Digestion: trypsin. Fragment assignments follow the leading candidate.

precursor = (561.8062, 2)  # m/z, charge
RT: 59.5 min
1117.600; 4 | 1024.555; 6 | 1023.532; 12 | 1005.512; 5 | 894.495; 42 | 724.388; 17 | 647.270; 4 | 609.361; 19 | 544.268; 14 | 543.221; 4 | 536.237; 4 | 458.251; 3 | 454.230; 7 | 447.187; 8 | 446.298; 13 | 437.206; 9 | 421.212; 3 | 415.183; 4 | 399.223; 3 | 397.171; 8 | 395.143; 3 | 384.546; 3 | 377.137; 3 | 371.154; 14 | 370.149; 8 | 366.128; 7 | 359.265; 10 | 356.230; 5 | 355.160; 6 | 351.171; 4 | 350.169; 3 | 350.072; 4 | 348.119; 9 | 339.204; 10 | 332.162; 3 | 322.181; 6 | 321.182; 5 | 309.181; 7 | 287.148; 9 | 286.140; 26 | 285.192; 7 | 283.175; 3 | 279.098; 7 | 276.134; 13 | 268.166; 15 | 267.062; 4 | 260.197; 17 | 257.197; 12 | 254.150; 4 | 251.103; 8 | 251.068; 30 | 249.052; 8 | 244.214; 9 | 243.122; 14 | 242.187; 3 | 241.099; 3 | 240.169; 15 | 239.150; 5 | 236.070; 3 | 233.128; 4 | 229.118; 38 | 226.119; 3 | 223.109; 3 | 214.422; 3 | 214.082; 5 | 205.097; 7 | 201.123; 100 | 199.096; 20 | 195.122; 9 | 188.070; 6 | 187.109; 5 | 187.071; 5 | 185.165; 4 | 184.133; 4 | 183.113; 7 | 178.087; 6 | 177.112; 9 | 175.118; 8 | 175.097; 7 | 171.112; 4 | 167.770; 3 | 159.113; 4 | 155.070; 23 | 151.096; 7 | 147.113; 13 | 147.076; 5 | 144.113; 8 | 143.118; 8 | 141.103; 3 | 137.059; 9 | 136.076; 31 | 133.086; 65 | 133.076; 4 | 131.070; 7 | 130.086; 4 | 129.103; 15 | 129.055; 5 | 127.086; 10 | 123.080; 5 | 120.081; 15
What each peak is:
y1-H2O 129.103
y1-NH3 130.086
imm(Y) 136.076
y1 147.113
a2 201.123
b2 229.118
y2-H2O 242.187
y2 260.197
b3 286.140
int YSV-H2O 332.162
int DYS-H2O 348.119
int YSV 350.169
y3 359.265
int DYS 366.128
b4 399.223
int EGLD 415.183
y4 446.298
y5 609.361
y6 724.388
y8 894.495
y9 1023.532
Peptide call: VEGLDYSVLK, 0.99
PTMs: none
Calculated mass: 1121.5968 Da
Precursor mass error: +0.9 ppm
Bonds covered: 9 of 9
Observed mass: 1121.598 Da
Order taken from the database: none